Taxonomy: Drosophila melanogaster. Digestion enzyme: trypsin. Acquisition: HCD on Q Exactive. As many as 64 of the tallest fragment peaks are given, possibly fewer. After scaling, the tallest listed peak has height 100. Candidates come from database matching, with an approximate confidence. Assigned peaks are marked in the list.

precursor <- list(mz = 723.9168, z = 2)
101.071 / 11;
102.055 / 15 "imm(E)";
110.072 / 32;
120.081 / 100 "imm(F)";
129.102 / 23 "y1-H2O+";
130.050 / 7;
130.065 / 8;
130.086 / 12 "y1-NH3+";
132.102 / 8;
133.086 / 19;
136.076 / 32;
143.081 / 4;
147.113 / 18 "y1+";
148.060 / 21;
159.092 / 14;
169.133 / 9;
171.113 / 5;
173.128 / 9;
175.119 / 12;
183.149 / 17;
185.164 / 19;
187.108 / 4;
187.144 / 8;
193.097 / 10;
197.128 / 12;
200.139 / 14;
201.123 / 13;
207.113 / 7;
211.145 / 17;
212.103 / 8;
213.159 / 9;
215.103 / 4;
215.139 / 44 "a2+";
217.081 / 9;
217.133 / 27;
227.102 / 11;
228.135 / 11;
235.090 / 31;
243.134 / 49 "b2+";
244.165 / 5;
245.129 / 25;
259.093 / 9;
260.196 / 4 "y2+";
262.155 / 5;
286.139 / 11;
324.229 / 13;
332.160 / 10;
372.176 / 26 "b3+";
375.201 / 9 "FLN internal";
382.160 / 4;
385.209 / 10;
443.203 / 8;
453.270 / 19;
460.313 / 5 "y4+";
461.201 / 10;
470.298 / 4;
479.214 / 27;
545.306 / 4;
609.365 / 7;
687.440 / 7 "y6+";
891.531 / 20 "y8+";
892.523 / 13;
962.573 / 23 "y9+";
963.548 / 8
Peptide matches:
  LEELAGFLNSLLK (almost certain, 99%)
Modifications: none
Formula: C67H111N15O20
Bond coverage: 8 of 12
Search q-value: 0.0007
Precursor neutral mass: 1445.819 Da